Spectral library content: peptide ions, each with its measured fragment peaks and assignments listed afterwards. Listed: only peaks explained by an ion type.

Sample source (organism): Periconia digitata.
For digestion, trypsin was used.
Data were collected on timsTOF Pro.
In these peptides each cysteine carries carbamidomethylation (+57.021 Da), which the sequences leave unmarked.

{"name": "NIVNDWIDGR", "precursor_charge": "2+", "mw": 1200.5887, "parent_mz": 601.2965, "mz": [232.136,327.198,460.243,646.326,761.352,875.396,957.439,974.467], "intensity": [4,5,5,14,20,48,8,100], "assignment": ["y2","b3","y4","y5","y6","y7","y8-17","y8"]}
Match confidence: 0.99